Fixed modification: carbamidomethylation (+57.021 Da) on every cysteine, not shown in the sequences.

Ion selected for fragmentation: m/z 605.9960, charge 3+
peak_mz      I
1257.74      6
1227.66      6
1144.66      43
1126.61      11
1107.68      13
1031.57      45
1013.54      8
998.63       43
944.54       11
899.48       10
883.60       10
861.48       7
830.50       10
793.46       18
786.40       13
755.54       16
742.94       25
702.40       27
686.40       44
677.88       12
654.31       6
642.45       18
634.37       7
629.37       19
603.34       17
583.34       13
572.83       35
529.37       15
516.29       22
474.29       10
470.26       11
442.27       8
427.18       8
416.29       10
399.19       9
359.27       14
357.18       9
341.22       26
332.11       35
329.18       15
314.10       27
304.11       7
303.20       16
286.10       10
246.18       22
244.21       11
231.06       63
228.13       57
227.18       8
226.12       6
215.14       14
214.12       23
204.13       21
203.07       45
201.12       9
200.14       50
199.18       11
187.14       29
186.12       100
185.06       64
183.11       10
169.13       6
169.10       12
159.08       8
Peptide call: DDTLNILSNKVEDIVK
Assignment confidence: confident, 99%
Runners-up: -
Modified residues: none; Error: +2.0 ppm; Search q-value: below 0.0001
Assigned peaks: 246.18 [y_2], 359.27 [y_3], 474.29 [y_4], 603.34 [y_5], 702.40 [y_6], 830.50 [y_7], 944.54 [y_8], 1031.57 [y_9], 516.29 [y_9++], 1144.66 [y_10], 572.83 [y_10++], 1257.74 [y_11], 629.37 [y_11++], 686.40 [y_12++], 742.94 [y_13++], 793.46 [y_14++], 231.06 [b_2], 332.11 [b_3], 677.88 [y_12-NH3++], 314.10 [b_3-H2O], 427.18 [b_4-H2O], 654.31 [b_6-H2O], 203.07 [a_2], 304.11 [a_3], 183.11 [int LS-H2O], 187.14 [int TL-CO], 199.18 [int IL-CO], 200.14 [int LN-CO], 201.12 [int LS], 215.14 [int TL], 227.18 [int IL], 228.13 [int LN], 329.18 [int TLN], 341.22 [int LNI], 442.27 [int TLNI]
Likely interfering peptide: NVDQLILLVGK/2 at m/z 606.37, with 204.13 [y_2], 214.12 [b_2], 303.20 [y_3], 416.29 [y_4], 529.37 [y_5], 642.45 [y_6], 755.54 [y_7], 883.60 [y_8], 998.63 [y_9]

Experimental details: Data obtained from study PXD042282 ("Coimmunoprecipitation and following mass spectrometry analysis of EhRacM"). The biological source of the sample is Entamoeba histolytica HM-1:IMSS. Experimental condition: strain: HM-1:IMSS; material: trophozoites; genotype: HA-EhRacM overexpression; treatment: DSP crosslinking; medium: BIS medium; extract: anti-HA co-immunoprecipitation eluate. Proteins were digested with trypsin. Analysis was carried out on Orbitrap Fusion Lumos.